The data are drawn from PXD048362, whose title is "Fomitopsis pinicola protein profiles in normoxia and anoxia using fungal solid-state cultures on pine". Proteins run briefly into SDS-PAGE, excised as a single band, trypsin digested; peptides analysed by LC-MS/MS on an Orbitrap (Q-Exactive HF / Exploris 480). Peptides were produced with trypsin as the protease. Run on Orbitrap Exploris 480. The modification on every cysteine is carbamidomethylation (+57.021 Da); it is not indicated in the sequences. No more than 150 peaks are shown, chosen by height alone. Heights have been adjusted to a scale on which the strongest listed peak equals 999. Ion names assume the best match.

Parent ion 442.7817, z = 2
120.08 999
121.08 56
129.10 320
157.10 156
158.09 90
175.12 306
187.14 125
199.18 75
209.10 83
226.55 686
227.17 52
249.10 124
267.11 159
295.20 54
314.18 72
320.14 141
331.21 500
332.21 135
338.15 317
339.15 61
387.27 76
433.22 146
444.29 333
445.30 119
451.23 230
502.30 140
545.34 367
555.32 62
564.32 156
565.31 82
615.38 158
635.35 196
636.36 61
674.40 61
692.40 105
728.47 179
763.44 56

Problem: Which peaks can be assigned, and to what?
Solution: y1 (175.12); y3 (387.27); y4 (502.30); y5 (615.38); y6 (728.47); b2 (157.10); y1-NH3 (158.09); a2 (129.10)

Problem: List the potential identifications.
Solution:
  GVLLDLVR [strong]
  GVLLDIVR [very weak]
The I/L forms fit the peaks equally well.

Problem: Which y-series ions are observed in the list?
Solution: y1, y3, y4, y5 and y6.

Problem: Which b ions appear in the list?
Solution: b2.